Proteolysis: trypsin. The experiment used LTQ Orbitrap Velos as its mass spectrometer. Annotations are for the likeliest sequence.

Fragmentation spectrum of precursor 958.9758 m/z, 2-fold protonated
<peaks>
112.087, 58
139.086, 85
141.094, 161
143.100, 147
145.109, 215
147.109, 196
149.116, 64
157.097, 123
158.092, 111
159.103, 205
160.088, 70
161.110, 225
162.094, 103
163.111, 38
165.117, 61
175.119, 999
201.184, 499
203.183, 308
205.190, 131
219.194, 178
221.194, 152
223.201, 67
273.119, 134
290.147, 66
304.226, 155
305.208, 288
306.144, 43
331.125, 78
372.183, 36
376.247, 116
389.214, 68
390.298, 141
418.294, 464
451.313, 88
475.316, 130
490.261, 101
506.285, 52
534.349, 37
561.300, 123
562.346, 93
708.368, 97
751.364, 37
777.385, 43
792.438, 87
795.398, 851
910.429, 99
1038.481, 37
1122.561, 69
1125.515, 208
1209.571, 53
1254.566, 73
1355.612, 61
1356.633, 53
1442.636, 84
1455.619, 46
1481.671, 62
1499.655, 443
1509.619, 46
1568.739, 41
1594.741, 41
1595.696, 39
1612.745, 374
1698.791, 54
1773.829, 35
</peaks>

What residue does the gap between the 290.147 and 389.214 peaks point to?
The gap amounts to 99.067; the matching residue is valine (V) at residue mass 99.068.

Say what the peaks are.
175.119 y(1), 795.398 y(7), 418.294 b(1), 1499.655 y(14), 1125.515 y(10), 390.298 a(1), 273.119 y(2)-17, 475.316 b(2), 561.300 y(5), 158.092 y(1)-17, 490.261 y(4), 910.429 y(8), 708.368 y(6), 562.346 b(3), 792.438 b(5), 1442.636 y(13), 331.125 internal SQD, 1254.566 y(11), 1122.561 b(8), 389.214 y(3), 290.147 y(2), 1481.671 y(14)-18, 1355.612 y(12), 112.087 imm R-17, 1209.571 b(9), 306.144 internal SFA, 777.385 y(7)-18, 534.349 a(3), 1038.481 y(9), 372.183 y(3)-17

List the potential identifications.
1. [+304.2054]-IGSTESQDSFATVDR	0.99

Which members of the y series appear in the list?
y1, y2, y3, y4, y5, y6, y7, y8, y9, y10, y11, y12, y13 and y14.

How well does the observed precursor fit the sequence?
Theoretical m/z = 958.9788, thus error = -3.1 ppm.